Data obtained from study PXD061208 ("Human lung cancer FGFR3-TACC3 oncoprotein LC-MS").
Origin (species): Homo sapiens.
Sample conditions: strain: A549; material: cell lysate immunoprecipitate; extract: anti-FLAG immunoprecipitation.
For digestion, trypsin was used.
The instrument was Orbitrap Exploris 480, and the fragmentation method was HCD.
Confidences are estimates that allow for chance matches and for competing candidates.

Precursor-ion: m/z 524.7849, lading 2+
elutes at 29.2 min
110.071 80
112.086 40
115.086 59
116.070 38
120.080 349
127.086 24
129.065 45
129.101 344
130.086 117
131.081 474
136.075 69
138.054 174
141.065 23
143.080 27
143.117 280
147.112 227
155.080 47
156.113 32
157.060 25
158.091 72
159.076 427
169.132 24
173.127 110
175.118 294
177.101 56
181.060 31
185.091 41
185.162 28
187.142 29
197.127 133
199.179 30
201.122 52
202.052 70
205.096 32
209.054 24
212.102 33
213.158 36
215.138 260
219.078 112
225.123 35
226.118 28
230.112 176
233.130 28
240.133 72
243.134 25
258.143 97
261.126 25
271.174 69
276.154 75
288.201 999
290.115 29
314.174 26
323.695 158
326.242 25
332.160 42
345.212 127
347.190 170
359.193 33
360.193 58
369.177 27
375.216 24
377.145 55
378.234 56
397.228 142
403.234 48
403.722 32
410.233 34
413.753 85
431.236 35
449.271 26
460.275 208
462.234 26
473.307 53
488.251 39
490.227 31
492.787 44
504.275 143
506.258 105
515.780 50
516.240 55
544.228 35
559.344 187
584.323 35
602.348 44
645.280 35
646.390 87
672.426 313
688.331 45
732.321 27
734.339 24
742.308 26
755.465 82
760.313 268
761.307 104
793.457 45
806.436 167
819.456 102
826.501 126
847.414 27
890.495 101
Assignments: 147.11: y1+ +K | 276.15: y2+ +E | 347.19: y3+ +A | 460.28: y4+ +L | 559.34: y5+ +V | 672.43: y6+ +L | 819.46: y7+ +M[Oxidation] | 410.23: y7++ | 890.50: y8+ +A | 159.08: b2+ +SA | 230.11: b3+ +A | 377.15: b4+ +M[Oxidation] | 490.23: b5+ +L | 129.10: y1-H2O+ | 130.09: y1-NH3+ | 258.14: y2-H2O+ | 755.47: y7-CH4SO+ | 378.23: y7-CH4SO++ | 826.50: y8-CH4SO+ | 141.07: b2-H2O+ | 212.10: b3-H2O+ | 131.08: a2+ | 462.23: a5+ | 492.79: parent-CH4SO++ | 515.78: parent-H2O++ | 290.12: int AAM[Oxidation] | 326.24: int LVL | 332.16: int AM[Oxidation]L | 360.19: int M[Oxidation]LV
Candidate: SAAM[Oxidation]LVLAEK
P(correct): 99%
Modified residues: oxidation on M4
Precursor error: -7.8 ppm
Backbone bonds with an ion: 8 of 9
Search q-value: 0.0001
Protein match: Ribosome assembly protein METTL17, mitochondrial (METTL17, Q9H7H0)
Position in protein: 220-229
Protein's organism: Homo sapiens
Neutral mass: 1047.555 Da